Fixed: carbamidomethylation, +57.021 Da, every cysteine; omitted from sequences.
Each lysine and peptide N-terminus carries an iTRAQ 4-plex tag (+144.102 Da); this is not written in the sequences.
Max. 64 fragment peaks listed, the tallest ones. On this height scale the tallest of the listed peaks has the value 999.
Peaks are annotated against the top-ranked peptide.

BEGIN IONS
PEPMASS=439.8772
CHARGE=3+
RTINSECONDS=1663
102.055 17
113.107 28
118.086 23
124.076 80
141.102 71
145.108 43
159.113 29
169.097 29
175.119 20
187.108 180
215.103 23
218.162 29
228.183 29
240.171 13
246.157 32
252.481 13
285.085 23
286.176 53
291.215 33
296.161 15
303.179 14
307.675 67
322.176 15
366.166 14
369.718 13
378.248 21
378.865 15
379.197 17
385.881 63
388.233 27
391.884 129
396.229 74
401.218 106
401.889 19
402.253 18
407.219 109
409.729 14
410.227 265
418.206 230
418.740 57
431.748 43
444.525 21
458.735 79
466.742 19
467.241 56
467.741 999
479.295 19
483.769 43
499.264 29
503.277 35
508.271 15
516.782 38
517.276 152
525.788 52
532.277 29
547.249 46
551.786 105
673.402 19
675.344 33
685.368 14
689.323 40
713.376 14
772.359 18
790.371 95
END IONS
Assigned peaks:
m/z 118.086: y1
m/z 285.085: y2
m/z 246.157: b1
m/z 303.179: b2
m/z 418.206: b3
m/z 547.249: b4
m/z 410.227: b5++
m/z 467.741: b6++
m/z 517.276: b7++
m/z 187.108: y2-H3PO4
m/z 286.176: y3-H3PO4
m/z 673.402: y5-H3PO4
m/z 401.218: b5-H2O++
m/z 458.735: b6-H2O++
m/z 508.271: b7-H2O++
m/z 551.786: b8-H3PO4++
m/z 218.162: a1
m/z 407.219: precursor-H3PO4+++
m/z 215.103: internal DV
m/z 388.233: internal KD
m/z 102.055: imm. E
m/z 145.108: cleaved tag
Ranked matches:
1. TGDEKDVS[+79.9663]V 0.99
Mass error: -0.5 ppm
Matched intensity: 63%
Cleavages seen: 8 of 8
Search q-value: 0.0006
Measured neutral mass: 1316.610 Da

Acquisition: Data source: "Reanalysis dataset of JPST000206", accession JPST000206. Sample origin: Homo sapiens. Sample details: strain: HCT116; material: cells; extract: IMAC phosphopeptide enrichment; itraq mix: metastatic clone (116, 117) and non-metastatic parent clone (114, 115). The peptides result from digestion with trypsin. Measurements were performed with LTQ Orbitrap Velos as the instrument.